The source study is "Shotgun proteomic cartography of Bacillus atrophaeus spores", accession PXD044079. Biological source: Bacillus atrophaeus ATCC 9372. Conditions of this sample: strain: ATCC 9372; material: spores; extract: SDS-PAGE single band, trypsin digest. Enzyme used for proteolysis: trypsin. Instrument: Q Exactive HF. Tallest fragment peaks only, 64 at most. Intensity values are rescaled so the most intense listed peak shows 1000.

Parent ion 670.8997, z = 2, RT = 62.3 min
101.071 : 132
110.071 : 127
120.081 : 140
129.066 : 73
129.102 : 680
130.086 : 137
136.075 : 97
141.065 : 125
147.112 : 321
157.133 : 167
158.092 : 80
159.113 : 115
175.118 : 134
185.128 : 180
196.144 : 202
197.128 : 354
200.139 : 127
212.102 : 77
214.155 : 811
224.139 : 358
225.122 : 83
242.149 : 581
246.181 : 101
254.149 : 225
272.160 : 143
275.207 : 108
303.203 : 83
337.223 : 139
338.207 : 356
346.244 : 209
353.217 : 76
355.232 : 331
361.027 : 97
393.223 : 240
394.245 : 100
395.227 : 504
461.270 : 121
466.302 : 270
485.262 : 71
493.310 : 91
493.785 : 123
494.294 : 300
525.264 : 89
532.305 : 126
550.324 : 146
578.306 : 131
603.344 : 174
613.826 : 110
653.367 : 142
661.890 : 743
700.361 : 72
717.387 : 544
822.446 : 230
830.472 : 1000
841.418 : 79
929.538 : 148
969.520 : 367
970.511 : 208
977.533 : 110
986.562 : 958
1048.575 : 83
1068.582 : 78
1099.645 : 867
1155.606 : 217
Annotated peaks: 147.112 y1 +K | 275.207 y2 +K | 346.244 y3 +A | 461.270 y4 +D | 532.305 y5 +A | 603.344 y6 +A | 717.387 y7 +N | 830.472 y8 +I | 929.538 y9 +V | 986.562 y10 +G | 493.785 y10++ | 1099.645 y11 +L | 550.324 y11++ | 242.149 b2 +QL | 355.232 b3 +L | 129.102 y1-H2O | 130.086 y1-NH3 | 700.361 y7-NH3 | 224.139 b2-H2O | 225.122 b2-NH3 | 337.223 b3-H2O | 338.207 b3-NH3 | 394.245 b4-H2O | 395.227 b4-NH3 | 493.310 b5-H2O | 494.294 b5-NH3 | 977.533 b10-H2O | 1048.575 b11-H2O | 101.071 a1 | 214.155 a2 | 661.890 parent-H2O++ | 200.139 internal AK
First choice: QLLGVINAADAKK (prob. 99%)
Modifications: none
Formula: C59H105N17O18
Mass error: +1.9 ppm
Matched intensity: 69%
Bonds covered: 11 of 12
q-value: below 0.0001
Species: Bacillus atrophaeus
Measured neutral mass: 1339.785 Da
Residues the ladder does not order: Q1-L2
Likely also present: IASVFYNRLEK [z=2] - 185.128 b2 | 272.160 b3 | 822.446 y6 | 1068.582 y8 | 1155.606 y9